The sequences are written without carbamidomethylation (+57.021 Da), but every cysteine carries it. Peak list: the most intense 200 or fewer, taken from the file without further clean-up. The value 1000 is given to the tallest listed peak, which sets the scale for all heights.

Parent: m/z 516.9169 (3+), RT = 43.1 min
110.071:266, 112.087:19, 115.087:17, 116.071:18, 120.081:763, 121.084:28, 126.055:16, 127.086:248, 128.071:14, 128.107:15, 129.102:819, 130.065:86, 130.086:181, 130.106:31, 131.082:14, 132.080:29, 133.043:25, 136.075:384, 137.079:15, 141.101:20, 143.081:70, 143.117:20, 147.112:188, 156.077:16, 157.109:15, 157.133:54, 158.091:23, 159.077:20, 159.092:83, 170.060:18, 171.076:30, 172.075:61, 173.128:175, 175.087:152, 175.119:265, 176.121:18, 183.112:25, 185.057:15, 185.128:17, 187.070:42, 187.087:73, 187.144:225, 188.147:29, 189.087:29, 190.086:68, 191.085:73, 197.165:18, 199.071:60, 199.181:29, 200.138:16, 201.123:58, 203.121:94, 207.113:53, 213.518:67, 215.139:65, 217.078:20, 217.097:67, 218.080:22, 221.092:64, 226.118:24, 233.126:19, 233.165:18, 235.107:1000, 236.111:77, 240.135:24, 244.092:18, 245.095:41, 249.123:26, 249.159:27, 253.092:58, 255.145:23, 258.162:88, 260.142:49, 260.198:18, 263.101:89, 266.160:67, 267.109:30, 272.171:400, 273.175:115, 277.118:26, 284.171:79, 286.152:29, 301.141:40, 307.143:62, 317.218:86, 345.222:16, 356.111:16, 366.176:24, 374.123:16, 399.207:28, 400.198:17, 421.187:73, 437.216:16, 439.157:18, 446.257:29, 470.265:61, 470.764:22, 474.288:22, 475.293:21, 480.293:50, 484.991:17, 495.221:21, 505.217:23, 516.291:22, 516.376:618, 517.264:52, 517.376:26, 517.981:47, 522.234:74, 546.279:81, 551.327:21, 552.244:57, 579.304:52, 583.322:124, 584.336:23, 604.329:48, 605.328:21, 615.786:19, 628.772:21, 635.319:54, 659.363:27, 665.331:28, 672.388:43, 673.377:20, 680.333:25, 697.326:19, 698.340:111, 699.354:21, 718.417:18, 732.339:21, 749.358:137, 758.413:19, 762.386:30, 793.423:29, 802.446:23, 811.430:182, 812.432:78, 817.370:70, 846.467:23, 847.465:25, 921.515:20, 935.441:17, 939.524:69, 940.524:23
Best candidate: DFESMKLDHEGLK (99%)
Modified residues: none
Calculated monoisotopic mass: 1547.7290 Da
Protein's organism: Dreissena polymorpha
Fragment annotation: 147.112 y1 | 260.198 y2 | 317.218 y3 | 446.257 y4 | 583.322 y5 | 698.340 y6 | 811.430 y7 | 939.524 y8 | 470.265 y8²⁺ | 579.304 y10²⁺ | 263.101 b2 | 552.244 b9²⁺ | 129.102 y1-H2O | 130.086 y1-NH3 | 680.333 y6-H2O | 793.423 y7-H2O | 921.515 y8-H2O | 245.095 b2-H2O | 235.107 a2 | 366.176 internal-LDH | 437.216 internal-HEGL | 439.157 internal-DHEG | 495.221 internal-LDHE | 110.071 immonium H | 120.081 immonium F | 121.084 immonium F iso1 | 130.106 y1-H2O iso1 | 236.111 a2 iso1 | 470.764 y8²⁺ iso1 | 812.432 y7 iso1 | 940.524 y8 iso1

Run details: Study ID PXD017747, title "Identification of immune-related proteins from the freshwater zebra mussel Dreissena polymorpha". Derived from Dreissena polymorpha. Digested with trypsin. MS instrument: Q Exactive HF.